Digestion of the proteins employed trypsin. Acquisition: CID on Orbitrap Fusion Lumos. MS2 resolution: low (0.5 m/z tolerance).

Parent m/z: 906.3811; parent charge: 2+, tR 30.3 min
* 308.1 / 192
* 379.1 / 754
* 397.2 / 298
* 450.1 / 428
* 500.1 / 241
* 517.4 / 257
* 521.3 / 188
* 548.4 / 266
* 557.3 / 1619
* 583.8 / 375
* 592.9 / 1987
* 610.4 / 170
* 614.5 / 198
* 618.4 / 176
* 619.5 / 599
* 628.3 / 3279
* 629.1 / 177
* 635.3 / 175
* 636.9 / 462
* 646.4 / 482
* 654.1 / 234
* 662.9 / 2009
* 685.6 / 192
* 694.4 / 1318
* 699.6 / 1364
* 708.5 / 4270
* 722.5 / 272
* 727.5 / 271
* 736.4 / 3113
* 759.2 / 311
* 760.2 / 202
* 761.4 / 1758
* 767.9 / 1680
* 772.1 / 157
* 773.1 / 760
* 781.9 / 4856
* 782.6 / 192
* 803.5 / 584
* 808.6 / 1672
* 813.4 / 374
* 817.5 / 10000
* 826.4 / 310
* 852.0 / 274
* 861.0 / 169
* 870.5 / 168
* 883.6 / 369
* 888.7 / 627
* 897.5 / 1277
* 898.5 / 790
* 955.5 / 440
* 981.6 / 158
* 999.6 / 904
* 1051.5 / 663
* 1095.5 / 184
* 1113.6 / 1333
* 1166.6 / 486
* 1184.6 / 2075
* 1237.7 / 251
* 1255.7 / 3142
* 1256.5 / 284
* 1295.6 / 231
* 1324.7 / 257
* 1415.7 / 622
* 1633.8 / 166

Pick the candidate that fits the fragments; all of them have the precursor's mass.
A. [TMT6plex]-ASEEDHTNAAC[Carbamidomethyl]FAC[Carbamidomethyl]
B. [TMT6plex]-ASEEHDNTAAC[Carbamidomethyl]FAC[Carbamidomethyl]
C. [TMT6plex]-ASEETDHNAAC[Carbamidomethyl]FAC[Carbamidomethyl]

[TMT6plex]-ASEEDHTNAAC[Carbamidomethyl]FAC[Carbamidomethyl], choice A.

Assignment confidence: 99%
Ions assigned:
- 379.1: y3-H2O
- 397.2: y3
- 517.4: b3
- 557.3: y4
- 583.8: y10 2+
- 592.9: b9 2+
- 628.3: y5
- 646.4: b4
- 699.6: b11-H2O 2+ or y6
- 708.5: b11 2+
- 761.4: b5
- 781.9: b12 2+
- 808.6: b13-H2O 2+
- 813.4: y7
- 817.5: b13 2+
- 897.5: prec-H2O 2+
- 898.5: b6
- 981.6: b7-H2O
- 999.6: b7
- 1051.5: y9
- 1113.6: b8
- 1184.6: b9
- 1237.7: b10-H2O
- 1255.7: b10
- 1256.5: b10 isotope
- 1295.6: y11
- 1415.7: b11
- 1633.8: b13